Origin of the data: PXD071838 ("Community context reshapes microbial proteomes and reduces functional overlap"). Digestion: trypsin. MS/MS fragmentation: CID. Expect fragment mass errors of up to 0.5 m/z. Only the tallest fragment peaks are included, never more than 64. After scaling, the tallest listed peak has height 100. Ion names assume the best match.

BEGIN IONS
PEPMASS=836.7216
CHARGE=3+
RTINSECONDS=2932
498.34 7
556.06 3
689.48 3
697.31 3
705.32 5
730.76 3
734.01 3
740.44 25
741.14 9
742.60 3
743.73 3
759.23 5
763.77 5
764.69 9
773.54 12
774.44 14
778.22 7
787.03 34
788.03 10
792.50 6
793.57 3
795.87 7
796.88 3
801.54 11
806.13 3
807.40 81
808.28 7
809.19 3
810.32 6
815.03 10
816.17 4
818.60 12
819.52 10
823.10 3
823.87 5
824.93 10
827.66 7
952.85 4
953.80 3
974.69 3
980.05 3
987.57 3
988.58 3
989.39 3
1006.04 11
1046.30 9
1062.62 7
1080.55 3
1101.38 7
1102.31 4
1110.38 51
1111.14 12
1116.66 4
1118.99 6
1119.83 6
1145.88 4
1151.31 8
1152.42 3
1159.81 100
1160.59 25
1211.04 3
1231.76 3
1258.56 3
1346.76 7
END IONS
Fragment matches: b(5) = 498.34, b(20)(3+) or y(20)-H2O(3+) = 740.44, b(21)(3+) = 773.54, b(14)(2+) = 787.03, b(22)(3+) = 807.40, b(17)(2+) = 952.85, y(18)(2+) = 1006.04, y(19)(2+) = 1062.62, b(10) = 1101.38, b(10) isotope = 1102.31, b(20)(2+) = 1110.38, y(20)(2+) = 1118.99, y(11) = 1151.31, y(11) isotope = 1152.42, b(21)(2+) = 1159.81
Possible sequences:
  TGILIEDEN[Deamidated]DKKESSDEANEVTA: moderate
  TGILIEDENDKKESSDEAN[Deamidated]EVTA: very low
Precursor neutral mass: 2507.143 Da